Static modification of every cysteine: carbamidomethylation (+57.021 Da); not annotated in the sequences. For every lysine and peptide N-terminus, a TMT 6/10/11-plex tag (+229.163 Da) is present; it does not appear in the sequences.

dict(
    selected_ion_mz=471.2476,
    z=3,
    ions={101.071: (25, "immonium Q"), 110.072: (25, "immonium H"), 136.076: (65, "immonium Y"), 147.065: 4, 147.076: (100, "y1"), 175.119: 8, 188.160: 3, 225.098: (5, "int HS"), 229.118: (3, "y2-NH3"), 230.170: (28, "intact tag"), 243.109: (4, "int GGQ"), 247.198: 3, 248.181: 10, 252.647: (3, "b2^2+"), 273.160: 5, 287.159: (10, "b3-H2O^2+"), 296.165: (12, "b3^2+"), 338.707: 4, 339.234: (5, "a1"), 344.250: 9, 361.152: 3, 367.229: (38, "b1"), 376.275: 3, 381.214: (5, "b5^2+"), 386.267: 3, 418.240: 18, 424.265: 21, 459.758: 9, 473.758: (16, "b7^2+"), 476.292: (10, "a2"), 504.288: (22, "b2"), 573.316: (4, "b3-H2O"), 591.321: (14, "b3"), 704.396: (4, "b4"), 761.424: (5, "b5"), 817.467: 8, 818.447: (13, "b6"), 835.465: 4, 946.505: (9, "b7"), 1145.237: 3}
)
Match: HHSLGGQYGVQ
Confidence: secure
Mods: only the fixed ones
Precursor error: +0.2 ppm
Share of listed intensity explained: 78%
Bonds covered: 8 of 10
Protein's organism: Homo sapiens
Precursor neutral mass: 1410.721 Da
Specificity: one end was not made by the enzyme
Order not fixed by the main ion series: Y8-V10

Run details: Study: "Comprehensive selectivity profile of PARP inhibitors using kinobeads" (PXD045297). The origin of the sample is Homo sapiens. Sample conditions: material: lysate mix of HEK293, K-562, HepG2 cells and placenta; method: kinobeads pull-down, TMT labelled. Proteins were cut into peptides with trypsin.